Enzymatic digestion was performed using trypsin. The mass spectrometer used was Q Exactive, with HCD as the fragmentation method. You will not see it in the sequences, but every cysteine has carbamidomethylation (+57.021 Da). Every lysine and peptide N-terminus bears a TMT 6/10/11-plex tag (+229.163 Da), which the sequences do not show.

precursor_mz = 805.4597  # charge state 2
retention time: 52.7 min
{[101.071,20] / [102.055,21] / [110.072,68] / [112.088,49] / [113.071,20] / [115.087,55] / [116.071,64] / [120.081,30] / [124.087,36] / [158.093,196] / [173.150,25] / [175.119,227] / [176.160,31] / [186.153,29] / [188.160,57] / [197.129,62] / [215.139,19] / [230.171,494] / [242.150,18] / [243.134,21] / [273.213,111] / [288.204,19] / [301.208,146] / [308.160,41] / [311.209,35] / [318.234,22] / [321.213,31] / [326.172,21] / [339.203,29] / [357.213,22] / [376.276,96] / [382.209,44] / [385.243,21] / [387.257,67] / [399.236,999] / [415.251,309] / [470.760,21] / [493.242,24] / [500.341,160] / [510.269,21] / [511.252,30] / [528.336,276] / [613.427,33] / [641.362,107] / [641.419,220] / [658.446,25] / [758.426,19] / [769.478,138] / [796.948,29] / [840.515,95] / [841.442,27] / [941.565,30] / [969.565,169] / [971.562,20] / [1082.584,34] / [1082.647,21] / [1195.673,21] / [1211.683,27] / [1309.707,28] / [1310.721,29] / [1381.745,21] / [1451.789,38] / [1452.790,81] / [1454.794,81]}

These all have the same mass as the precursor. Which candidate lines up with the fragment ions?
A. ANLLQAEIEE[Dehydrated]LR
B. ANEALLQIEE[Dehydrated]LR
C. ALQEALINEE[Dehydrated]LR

(A)
The matched b and y ions number 17 for A, 11 for B and 7 for C.

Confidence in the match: good, 90%
Interpreted peaks: immonium Q = 101.07 | immonium E = 102.06 | immonium R-17 = 112.09 | y1-17 = 158.09 | y1 = 175.12 | int. EI-28 = 215.14 | tag ion = 230.17 | int. LQ = 242.15 | int. EI = 243.13 | a1 = 273.21 | y2 = 288.20 | b1 = 301.21 | y3-17 = 382.21 | a2 = 387.26 | y3 = 399.24 | b2 = 415.25 | a3 = 500.34 | y4-18 = 510.27 | y4-17 = 511.25 | b3 = 528.34 | a4 = 613.43 | y5 = 641.36 | b4 = 641.42 | b5 = 769.48 | parent-17(2+) = 796.95 | b6 = 840.52 | y7 = 841.44 | a7 = 941.57 | b7 = 969.57 | y9 = 1082.58 | b8 = 1082.65 | y10 = 1195.67 | b9 = 1211.68 | y11 = 1309.71 | y11+i = 1310.72